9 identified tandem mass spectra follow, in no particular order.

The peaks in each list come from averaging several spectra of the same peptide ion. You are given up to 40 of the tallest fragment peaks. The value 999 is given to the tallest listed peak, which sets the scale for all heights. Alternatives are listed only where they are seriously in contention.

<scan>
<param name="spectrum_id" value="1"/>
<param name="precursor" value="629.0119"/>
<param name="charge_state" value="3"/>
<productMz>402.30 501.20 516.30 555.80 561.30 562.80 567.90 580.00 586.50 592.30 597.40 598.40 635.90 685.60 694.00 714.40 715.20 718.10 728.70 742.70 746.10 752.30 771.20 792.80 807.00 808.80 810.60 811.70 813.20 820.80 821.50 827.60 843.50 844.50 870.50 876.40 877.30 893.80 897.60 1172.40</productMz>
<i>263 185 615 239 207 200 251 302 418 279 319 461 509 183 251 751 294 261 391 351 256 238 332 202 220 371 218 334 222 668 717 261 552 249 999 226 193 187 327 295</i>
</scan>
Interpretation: MLLAANNVSQEVVNGVVK (confident)
Peak labels: [(714.40, "y7"), (820.80, "b16++ or y16++"), (516.30, "y5"), (843.50, "y8"), (635.90, "b12++"), (598.40, "y6-NH3"), (586.50, "b11++"), (728.70, "y14++"), (742.70, "b14++"), (771.20, "b15++"), (597.40, "y6-H2O"), (402.30, "y4"), (827.60, "b8"), (844.50, "y8 13C"), (685.60, "b13++")]

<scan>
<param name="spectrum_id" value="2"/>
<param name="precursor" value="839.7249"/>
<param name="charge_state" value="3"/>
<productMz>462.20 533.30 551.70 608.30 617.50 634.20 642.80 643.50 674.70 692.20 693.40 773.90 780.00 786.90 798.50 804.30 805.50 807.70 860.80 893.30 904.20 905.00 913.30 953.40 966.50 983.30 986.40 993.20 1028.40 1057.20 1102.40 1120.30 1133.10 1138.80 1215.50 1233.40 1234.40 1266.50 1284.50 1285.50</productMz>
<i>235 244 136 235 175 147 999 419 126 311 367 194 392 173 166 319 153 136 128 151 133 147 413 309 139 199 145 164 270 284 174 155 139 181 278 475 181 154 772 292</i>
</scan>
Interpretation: QILSSYPEDSLPSFIFC[+57.0215]AGDDR (fairly confident)
Peak labels: [(642.80, "y11++"), (1284.50, "y11"), (1233.40, "b11"), (913.30, "y16++ or b16++"), (693.40, "y6"), (692.20, "b6"), (953.40, "y8"), (1285.50, "y11 13C"), (1057.20, "b19++"), (1215.50, "b11-H2O"), (1028.40, "b18++"), (533.30, "y5"), (462.20, "y4"), (608.30, "b11-H2O++"), (773.90, "b14-H2O++"), (1234.40, "b11 13C"), (1138.80, "y20++"), (617.50, "b11++"), (1102.40, "b10-H2O"), (993.20, "b17++")]

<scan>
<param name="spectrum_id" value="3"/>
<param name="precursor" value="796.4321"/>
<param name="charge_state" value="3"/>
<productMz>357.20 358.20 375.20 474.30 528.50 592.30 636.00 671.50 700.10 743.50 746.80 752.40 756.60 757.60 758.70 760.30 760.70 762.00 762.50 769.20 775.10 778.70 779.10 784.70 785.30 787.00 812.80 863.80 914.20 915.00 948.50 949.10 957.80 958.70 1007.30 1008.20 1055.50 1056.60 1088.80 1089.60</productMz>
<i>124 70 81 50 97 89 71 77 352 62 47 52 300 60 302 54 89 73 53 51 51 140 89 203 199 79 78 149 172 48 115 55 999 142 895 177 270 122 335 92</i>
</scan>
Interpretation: NPYVSTTILGASKPEQIVENVK (confident)
Peak labels: [(957.80, "y18++"), (1007.30, "y19++"), (700.10, "y13++"), (1088.80, "y20++"), (758.70, "y21+++"), (756.60, "y14++"), (1055.50, "y9"), (914.20, "y17++"), (863.80, "y16++"), (357.20, "b3-H2O"), (1056.60, "y9 13C"), (528.50, "y9++"), (592.30, "y10++"), (375.20, "b3"), (671.50, "y12++"), (636.00, "y11++"), (474.30, "b4")]

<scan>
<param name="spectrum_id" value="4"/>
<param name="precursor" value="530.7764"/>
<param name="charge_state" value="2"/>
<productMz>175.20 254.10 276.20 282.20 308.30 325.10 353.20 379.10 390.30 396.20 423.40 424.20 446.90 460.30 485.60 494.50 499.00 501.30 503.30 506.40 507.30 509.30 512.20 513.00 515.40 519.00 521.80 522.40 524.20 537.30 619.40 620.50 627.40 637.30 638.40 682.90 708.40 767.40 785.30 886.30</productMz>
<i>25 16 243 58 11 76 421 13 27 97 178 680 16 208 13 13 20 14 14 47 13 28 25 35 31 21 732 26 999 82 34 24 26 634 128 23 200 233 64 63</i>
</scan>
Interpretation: Q[-17.0265]GLAAITM[+15.9949]TR (confident)
Peak labels: [(524.20, "y4"), (521.80, "precursor-H2O++"), (424.20, "b5"), (637.30, "y5"), (353.20, "b4"), (276.20, "y2"), (767.40, "b8-H2O"), (708.40, "y6"), (423.40, "y3"), (638.40, "b7"), (396.20, "a5"), (537.30, "b6"), (325.10, "a4"), (785.30, "b8"), (886.30, "b9"), (282.20, "b3"), (619.40, "y5-H2O"), (509.30, "a6"), (390.30, "y7++"), (175.20, "y1")]

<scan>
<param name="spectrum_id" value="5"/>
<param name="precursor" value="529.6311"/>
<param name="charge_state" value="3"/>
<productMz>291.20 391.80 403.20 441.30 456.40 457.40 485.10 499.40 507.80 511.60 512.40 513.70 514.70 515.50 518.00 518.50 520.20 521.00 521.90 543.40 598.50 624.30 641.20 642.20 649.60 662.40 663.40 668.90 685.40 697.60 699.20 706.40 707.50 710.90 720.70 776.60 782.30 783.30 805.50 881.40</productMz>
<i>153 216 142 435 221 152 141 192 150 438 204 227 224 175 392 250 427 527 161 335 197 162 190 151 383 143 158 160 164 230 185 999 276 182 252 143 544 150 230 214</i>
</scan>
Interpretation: LDNPSALAVYSPVLK (fairly confident)
Peak labels: [(706.40, "y6"), (782.30, "b8"), (441.30, "b9++"), (543.40, "y5"), (707.50, "y6 13C"), (805.50, "y7"), (456.40, "y4"), (391.80, "b8++"), (881.40, "b9"), (783.30, "b8 13C"), (403.20, "y7++")]

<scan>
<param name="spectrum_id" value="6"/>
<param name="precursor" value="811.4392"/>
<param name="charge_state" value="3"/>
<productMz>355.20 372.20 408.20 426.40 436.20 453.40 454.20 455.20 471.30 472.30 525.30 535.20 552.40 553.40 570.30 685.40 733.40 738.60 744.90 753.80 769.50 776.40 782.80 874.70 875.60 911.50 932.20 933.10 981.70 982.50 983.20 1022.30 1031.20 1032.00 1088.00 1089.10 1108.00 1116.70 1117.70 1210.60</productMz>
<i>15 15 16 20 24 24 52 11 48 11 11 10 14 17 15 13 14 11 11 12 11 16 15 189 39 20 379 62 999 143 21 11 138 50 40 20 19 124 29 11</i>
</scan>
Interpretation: SLGNVVDPIDVIEGISLQALHDK (fairly confident)
Peak labels: [(981.70, "y18++"), (932.20, "y17++"), (874.70, "y16++"), (1031.20, "y19++"), (1116.70, "y21++"), (454.20, "b5-NH3"), (471.30, "b5"), (1088.00, "y20++"), (453.40, "b5-H2O"), (911.50, "y8"), (455.20, "b5-NH3 13C"), (472.30, "b5 13C")]

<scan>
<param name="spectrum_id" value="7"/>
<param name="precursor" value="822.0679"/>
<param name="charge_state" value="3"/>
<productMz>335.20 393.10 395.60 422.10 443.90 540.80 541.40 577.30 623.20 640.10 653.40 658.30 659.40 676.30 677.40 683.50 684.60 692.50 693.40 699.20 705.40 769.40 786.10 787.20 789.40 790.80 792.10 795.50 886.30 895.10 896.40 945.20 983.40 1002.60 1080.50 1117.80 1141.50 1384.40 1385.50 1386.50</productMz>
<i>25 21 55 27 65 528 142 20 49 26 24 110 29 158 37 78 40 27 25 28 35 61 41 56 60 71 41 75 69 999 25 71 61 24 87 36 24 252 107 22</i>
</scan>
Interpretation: SSASPFVPNQNPSAPPPPPQEYR (fairly confident)
Peak labels: [(895.10, "y16++"), (540.80, "y9++"), (1384.40, "b14"), (676.30, "b7"), (658.30, "b7-H2O"), (1385.50, "b14 13C"), (1080.50, "y9"), (886.30, "y7"), (443.90, "y7++"), (983.40, "y8"), (677.40, "b7 13C"), (659.40, "b7-H2O 13C")]

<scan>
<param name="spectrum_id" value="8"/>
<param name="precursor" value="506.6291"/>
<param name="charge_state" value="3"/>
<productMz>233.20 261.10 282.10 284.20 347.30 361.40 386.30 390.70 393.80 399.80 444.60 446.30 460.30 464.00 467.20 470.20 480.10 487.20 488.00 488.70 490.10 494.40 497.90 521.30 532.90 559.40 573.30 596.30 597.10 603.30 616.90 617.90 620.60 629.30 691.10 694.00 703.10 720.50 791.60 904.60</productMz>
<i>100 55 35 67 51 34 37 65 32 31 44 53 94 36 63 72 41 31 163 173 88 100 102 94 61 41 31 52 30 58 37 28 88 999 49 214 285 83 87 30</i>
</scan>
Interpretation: LFSEHIAFLLSLK (confident)
Peak labels: [(629.30, "y11++"), (703.10, "y12++"), (694.00, "y12-H2O++"), (233.20, "a2"), (460.30, "y4"), (791.60, "y7"), (720.50, "y6"), (261.10, "b2"), (596.30, "b5-H2O"), (347.30, "y3"), (573.30, "y5"), (399.80, "b7++"), (904.60, "y8")]

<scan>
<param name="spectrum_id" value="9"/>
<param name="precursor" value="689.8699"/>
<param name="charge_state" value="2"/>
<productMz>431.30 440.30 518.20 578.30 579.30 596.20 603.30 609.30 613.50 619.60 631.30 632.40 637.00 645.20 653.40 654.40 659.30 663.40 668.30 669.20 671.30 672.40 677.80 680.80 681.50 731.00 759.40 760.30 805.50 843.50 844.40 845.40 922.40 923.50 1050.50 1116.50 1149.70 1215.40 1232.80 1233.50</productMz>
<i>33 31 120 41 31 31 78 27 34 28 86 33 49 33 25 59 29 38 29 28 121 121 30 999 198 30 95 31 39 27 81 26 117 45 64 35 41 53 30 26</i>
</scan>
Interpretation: QTVQYQISNAVK (confident)
Peak labels: [(680.80, "precursor-H2O++"), (518.20, "y5"), (922.40, "y8"), (759.40, "y7"), (631.30, "y6"), (844.40, "b7-NH3"), (603.30, "b5-NH3"), (1050.50, "y9"), (923.50, "y8 13C"), (1149.70, "y10"), (1116.50, "b10-NH3"), (431.30, "y4"), (632.40, "y6 13C"), (440.30, "b4-NH3"), (760.30, "y7 13C"), (843.50, "b7-H2O"), (1233.50, "y11-NH3"), (845.40, "b7-NH3 13C")]

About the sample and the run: Sample: Schizosaccharomyces pombe. Fragmentation = CID. Fragment m/z values are accurate only to about 0.5.